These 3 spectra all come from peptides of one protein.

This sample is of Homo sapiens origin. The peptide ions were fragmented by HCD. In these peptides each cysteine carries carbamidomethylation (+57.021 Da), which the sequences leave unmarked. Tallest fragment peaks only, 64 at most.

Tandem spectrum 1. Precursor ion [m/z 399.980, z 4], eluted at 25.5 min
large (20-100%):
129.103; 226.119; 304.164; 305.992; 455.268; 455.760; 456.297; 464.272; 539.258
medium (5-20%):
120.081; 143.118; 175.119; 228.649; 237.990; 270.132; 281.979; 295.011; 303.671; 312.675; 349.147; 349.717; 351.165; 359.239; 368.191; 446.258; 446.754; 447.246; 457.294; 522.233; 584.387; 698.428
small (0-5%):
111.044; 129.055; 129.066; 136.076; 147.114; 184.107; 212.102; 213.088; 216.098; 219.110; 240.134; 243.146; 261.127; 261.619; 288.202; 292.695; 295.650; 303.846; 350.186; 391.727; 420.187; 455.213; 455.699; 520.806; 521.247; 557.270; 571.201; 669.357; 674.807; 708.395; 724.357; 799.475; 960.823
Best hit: TRQNGIQTNKPALR
Estimated probability: 99%
Peak annotations:
* 456.297 = y4
* 455.760 = y8-NH3++
* 455.268 = y8-H2O++
* 539.258 = b5-H2O
* 464.272 = y8++
* 175.119 = y1
* 698.428 = y6
* 584.387 = y5
* 447.246 = y12+++
* 359.239 = y3
* 349.717 = y6++
* 228.649 = y4++
* 520.806 = y9++
* 557.270 = b5
* 288.202 = y2
* 799.475 = y7
* 292.695 = y5++
* 391.727 = y7-NH3++
* 216.098 = internal-TN
* 243.146 = internal-NK

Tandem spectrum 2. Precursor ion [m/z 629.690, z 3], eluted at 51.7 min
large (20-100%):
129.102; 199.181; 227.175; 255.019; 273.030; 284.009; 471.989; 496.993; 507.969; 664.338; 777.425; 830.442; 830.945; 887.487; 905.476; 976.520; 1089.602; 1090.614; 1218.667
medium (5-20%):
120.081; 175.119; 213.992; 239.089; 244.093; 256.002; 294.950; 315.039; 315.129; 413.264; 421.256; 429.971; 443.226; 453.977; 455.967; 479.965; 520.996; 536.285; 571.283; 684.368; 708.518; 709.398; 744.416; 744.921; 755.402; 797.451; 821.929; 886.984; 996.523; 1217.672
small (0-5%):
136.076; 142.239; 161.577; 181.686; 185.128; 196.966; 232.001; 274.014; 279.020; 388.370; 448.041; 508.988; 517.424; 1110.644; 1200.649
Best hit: INSLNKQIAQLQDFVR
Estimated probability: 99%
Peak annotations:
* 976.520 = y8
* 664.338 = y5
* 905.476 = y7
* 887.487 = y15++
* 777.425 = y6
* 1218.667 = y10 isotope
* 1090.614 = y9 isotope
* 1089.602 = y9
* 1217.672 = y10
* 536.285 = y4
* 421.256 = y3
* 120.081 = immonium F
* 175.119 = y1
* 1110.644 = b10
* 1200.649 = y10-NH3

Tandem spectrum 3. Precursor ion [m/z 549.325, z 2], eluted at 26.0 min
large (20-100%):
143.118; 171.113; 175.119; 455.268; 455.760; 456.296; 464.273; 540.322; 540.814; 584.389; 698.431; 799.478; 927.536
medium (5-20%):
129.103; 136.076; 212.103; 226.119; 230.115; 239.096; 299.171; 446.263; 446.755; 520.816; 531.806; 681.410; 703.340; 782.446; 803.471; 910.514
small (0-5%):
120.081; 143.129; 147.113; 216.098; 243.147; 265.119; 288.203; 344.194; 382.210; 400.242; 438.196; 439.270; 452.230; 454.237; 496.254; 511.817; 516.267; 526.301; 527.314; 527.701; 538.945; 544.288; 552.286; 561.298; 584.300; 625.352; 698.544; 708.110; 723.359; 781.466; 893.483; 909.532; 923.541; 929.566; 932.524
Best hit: GIQTNKPALR
Estimated probability: 99%
Peak annotations:
* 799.478 = y7
* 456.296 = y4
* 455.760 = y8-NH3++
* 143.118 = a2
* 455.268 = y8-H2O++
* 927.536 = y8
* 698.431 = y6
* 464.273 = y8++
* 584.389 = y5
* 540.814 = p-NH3++
* 171.113 = b2
* 540.322 = p-H2O++
* 175.119 = y1
* 299.171 = b3
* 910.514 = y8-NH3
* 782.446 = y7-NH3
* 212.103 = internal-QT-H2O
* 520.816 = y9++
* 230.115 = internal-QT
* 681.410 = y6-NH3
* 243.147 = internal-NK
* 909.532 = y8-H2O
* 382.210 = b4-H2O
* 439.270 = y4-NH3
* 400.242 = y7++
* 496.254 = b5-H2O
* 344.194 = internal-TNK
* 781.466 = y7-H2O
* 288.203 = y2
* 216.098 = internal-TN

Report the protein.
Syntaxin-5 (STX5, Q13190).

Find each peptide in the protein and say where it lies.
TRQNGIQTNKPALR (73-86), GIQTNKPALR (77-86), INSLNKQIAQLQDFVR (143-158).

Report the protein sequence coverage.
30 of 355 residues (8%).